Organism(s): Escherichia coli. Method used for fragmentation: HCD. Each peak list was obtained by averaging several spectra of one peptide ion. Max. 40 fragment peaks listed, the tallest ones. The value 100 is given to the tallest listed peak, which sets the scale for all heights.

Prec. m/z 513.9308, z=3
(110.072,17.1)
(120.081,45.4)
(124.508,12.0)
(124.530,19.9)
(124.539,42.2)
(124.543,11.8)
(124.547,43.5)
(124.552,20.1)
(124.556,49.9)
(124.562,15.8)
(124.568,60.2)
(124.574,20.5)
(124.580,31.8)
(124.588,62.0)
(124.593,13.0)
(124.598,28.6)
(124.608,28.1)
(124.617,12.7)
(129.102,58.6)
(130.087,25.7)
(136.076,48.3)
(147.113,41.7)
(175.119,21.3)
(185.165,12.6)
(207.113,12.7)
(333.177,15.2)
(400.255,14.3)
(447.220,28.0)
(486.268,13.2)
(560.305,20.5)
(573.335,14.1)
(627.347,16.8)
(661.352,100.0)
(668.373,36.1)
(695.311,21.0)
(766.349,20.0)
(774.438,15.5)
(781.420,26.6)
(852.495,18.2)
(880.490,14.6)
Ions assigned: [(147.11, "y1 +K"), (333.18, "y3 +GE"), (447.22, "y4 +N"), (560.31, "y5 +I"), (661.35, "y6 +T"), (774.44, "y7 +I"), (695.31, "b6"), (766.35, "b7 +A"), (129.10, "y1-H2O"), (130.09, "y1-NH3"), (668.37, "b7-H3PO4")]
Sequences that fit:
- KTIAS[+79.9663]NAITINGEK	50%
- KT[+79.9663]IASNAITINGEK	50%
Positional isomers that this scan does not fully resolve.
From protein: Tyrosine--tRNA ligase (tyrS, P0AGJ9)